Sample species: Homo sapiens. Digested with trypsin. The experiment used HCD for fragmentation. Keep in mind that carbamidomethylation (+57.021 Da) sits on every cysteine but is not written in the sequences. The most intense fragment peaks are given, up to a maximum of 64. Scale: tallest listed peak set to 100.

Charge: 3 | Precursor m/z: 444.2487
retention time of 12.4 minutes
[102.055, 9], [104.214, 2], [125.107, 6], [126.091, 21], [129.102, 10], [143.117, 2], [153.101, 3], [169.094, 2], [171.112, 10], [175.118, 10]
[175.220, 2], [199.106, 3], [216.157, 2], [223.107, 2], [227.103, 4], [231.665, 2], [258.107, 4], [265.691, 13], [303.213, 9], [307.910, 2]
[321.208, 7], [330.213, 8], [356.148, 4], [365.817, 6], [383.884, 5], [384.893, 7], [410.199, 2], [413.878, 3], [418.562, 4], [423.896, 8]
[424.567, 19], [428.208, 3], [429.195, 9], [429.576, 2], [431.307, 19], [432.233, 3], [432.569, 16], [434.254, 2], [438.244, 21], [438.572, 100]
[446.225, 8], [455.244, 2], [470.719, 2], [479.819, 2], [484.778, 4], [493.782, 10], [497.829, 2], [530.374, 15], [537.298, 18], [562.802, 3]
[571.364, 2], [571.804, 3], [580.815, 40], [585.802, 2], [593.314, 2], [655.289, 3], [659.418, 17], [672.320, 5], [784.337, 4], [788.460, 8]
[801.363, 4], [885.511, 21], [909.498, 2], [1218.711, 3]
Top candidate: (ac)-KSSTPEEVKKR (prob. 99%)
Mods: acetylation on the N-terminus; Monoisotopic mass: 1329.7252 Da; Precursor error: -0.7 ppm; Explained intensity: 71%; Backbone bonds with an ion: 10 of 10; From protein: Cofilin-1 (CFL1, P23528); Position in protein: 22-32; Taxon: Homo sapiens; Precursor neutral mass: 1329.724 Da; Stretches of unproven order: none
Ions assigned: 175.118 is y1+, 303.213 is y2+, 431.307 is y3+, 216.157 is y3++, 530.374 is y4+, 265.691 is y4++, 659.418 is y5+, 330.213 is y5++, 788.460 is y6+, 885.511 is y7+, 493.782 is y8++, 537.298 is y9++, 580.815 is y10++, 171.112 is b1+, 446.225 is b4+, 672.320 is b6+, 801.363 is b7+, 321.208 is y5-H2O++, 434.254 is y7-H2O++, 484.778 is y8-H2O++, 428.208 is b4-H2O+, 429.195 is b4-NH3+, 655.289 is b6-NH3+, 784.337 is b7-NH3+, 143.117 is a1+, 438.244 is precursor-H2O+++, 438.572 is precursor-NH3+++, 199.106 is TP internal, 227.103 is PE internal, 102.055 is immonium E